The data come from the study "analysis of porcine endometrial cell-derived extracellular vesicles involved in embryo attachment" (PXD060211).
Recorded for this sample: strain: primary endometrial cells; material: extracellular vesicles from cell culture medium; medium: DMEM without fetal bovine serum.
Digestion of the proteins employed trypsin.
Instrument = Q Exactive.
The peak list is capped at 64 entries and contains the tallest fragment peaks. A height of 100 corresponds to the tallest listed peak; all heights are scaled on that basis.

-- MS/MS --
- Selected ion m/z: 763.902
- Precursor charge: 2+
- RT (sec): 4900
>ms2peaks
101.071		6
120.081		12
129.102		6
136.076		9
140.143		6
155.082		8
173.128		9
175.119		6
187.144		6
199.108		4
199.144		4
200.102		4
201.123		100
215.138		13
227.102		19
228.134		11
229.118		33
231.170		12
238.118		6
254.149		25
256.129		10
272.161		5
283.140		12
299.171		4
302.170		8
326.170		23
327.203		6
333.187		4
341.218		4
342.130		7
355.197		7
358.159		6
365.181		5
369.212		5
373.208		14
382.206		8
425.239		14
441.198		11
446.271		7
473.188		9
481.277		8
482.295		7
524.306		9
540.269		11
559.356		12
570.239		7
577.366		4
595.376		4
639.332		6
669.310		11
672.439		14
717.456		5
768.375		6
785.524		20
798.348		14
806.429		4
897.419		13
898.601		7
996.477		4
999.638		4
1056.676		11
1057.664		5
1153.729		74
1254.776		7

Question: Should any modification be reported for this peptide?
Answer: No reportable modification.

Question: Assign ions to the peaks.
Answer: {"201.12": "a2", "229.12": "b2", "326.17": "PEV internal", "425.24": "PEVV internal", "798.35": "b7", "897.42": "b8", "231.17": "y2", "441.20": "DPEV internal", "524.31": "PEVVV internal", "473.19": "b4", "570.24": "b5", "342.13": "EDP internal", "101.07": "Q immonium", "358.16": "b3", "327.20": "VVQ internal", "299.17": "VQA internal", "996.48": "b9"}

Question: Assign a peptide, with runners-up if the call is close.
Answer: DIEDPEVVVQATVL [confident, 99%]
Probably mixed in: ASITPGTILIILTGR, 2+, precursor 763.47. Ions: y1 175.12, b3 272.16, y3 333.19, b4 373.21, y4 446.27, y5 559.36, y6 672.44, y7 785.52, y8 898.60, y10 1056.68, y11 1153.73, y12 1254.78